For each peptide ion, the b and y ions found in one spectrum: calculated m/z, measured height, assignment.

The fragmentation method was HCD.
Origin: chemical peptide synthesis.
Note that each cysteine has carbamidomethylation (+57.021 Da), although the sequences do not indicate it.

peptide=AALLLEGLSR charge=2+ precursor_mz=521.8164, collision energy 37
143.081 17 b2
175.119 10 y1
256.166 60 b3
262.151 6 y2
337.695 1 y6++
369.250 10 b4
375.235 3 y3
432.257 46 y4
482.334 1 b5
561.299 61 y5
674.383 100 y6
787.467 55 y7
900.551 14 y8
971.588 1 y9

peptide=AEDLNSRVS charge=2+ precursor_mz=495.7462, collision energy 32
106.050 3 y1
201.087 37 b2
205.118 3 y2
316.114 35 b3
338.193 1 y6++
361.219 4 y3
448.251 18 y4
562.294 56 y5
675.378 30 y6
786.374 6 b7
790.405 100 y7
885.442 1 b8
919.448 5 y8

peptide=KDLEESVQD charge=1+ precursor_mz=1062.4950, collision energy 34
244.129 80 b2
262.103 34 y2
357.213 54 b3
361.172 8 y3
486.256 66 b4
615.298 84 b5
702.330 77 b6
801.399 100 b7
819.373 6 y7
929.457 36 b8

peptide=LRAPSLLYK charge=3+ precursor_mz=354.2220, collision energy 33
147.113 74 y1
171.118 5 b3++
212.134 3 y3++
219.645 2 b4++
263.161 2 b5++
270.192 47 b2
310.176 100 y2
341.230 77 b3
423.260 43 y3
438.282 2 b4
474.287 1 y8++
525.314 93 b5
536.344 11 y4
623.376 6 y5
638.398 21 b6
751.482 1 b7

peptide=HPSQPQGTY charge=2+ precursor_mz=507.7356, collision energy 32
182.081 100 y1
235.119 73 b2
274.135 12 b5++
283.129 38 y2
338.164 13 b6++
340.150 7 y3
366.675 20 b7++
417.199 6 b8++
450.210 82 b4
468.209 2 y4
547.262 28 b5
565.262 19 y5
675.321 41 b6
732.342 34 b7
780.352 1 y7
833.390 24 b8

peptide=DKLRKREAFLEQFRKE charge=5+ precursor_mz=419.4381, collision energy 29
148.060 100 y1
257.161 12 b4++
276.155 13 y2
290.166 12 y4++
354.195 14 y5++
382.224 36 b9+++
418.717 24 y6++
419.919 47 b10+++
462.933 25 b11+++
475.259 23 y7++
499.299 13 b8++
572.833 97 b9++
579.325 51 y4
629.375 56 b10++
693.896 23 b11++
707.383 24 y5
836.426 10 y6

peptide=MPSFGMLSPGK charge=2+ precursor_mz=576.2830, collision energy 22
147.113 2 y1
204.134 2 y2
229.101 13 b2
301.187 19 y3
316.133 7 b3
388.219 10 y4
462.236 7 y9++
463.201 6 b4
501.303 5 y5
510.763 100 y10++
520.222 2 b5
632.344 3 y6
651.263 2 b6
689.365 24 y7
764.347 5 b7
836.433 11 y8
851.379 6 b8
923.466 31 y9
1005.453 1 b10
1020.518 26 y10

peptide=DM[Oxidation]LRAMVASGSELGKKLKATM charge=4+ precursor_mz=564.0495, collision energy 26
150.058 25 y1
251.106 4 y2
263.070 4 b2
302.150 2 b5++
367.670 14 b6++
417.204 29 b7++
421.576 2 y12+++
450.587 14 y13+++
452.723 17 b8++
474.266 23 y14+++
496.239 6 b9++
507.289 8 y15+++
563.322 53 y5
603.292 7 b5
626.682 5 y18+++
631.860 42 y12++
664.376 24 y19+++
668.364 4 b19+++
675.376 100 y13++
710.895 100 y14++
713.388 4 y20+++
734.332 36 b6
760.429 26 y15++
833.401 21 b7
904.438 6 b8

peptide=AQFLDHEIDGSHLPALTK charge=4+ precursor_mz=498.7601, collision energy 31
147.113 99 y1
200.103 58 b2
248.160 26 y2
265.171 11 y5++
321.713 2 y6++
347.171 4 b3
361.245 10 y3
390.242 18 y7++
421.196 3 b7++
432.282 8 y4
433.758 4 y8++
462.269 29 y9++
473.253 18 y13+++
511.595 21 y14+++
519.783 8 y10++
529.334 100 y5
549.290 20 y15+++
598.312 79 y16+++
640.846 9 y12++
642.419 25 y6
675.807 2 b12++
709.375 11 y13++
766.889 21 y14++
779.477 2 y7
816.394 2 b15++
823.431 10 y15++
923.531 2 y9
1038.558 2 y10
1280.684 2 y12

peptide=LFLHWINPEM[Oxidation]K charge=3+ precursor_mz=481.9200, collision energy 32
147.113 13 y1
260.625 29 y4++
261.160 18 b2
294.148 51 y2
423.191 8 y3
511.303 16 b4
520.244 100 y4
535.758 44 y8++
592.300 14 y9++
634.286 32 y5
665.834 14 y10++
697.382 34 b5
747.371 27 y6
810.466 11 b6
924.509 6 b7
933.450 46 y7
1070.509 6 y8

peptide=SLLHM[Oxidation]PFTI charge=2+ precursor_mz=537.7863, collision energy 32
132.102 100 y1
201.123 51 b2
233.150 65 y2
299.655 11 b5++
380.218 6 y3
451.266 36 b4
598.302 96 b5
624.306 6 y5
695.354 12 b6
842.423 38 b7
943.471 17 b8

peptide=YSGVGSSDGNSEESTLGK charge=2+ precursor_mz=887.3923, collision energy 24
147.113 4 y1
204.134 29 y2
251.103 12 b2
308.124 24 b3
317.218 15 y3
407.193 28 b4
418.266 8 y4
464.214 11 b5
505.298 14 y5
551.246 4 b6
612.273 2 y12++
634.341 11 y6
638.278 3 b7
655.789 2 y13++
684.300 10 y14++
733.834 16 y15++
753.305 17 b8
762.345 62 y16++
763.383 8 y7
805.861 21 y17++
810.326 2 b9
850.415 17 y8
924.369 5 b10
964.458 7 y9
1021.480 26 y10
1136.507 21 y11
1140.444 3 b12
1223.539 35 y12
1269.487 3 b13
1310.571 30 y13
1367.592 100 y14
1466.661 2 y15
1523.682 5 y16
1570.650 4 b16

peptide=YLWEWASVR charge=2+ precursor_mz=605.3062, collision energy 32
175.119 8 y1
274.187 2 y2
277.155 12 b2
309.672 1 y5++
361.219 8 y3
432.257 23 y4
463.234 3 b3
467.233 2 y7++
592.277 3 b4
618.336 60 y5
747.378 53 y6
778.356 1 b5
933.458 100 y7
1046.542 9 y8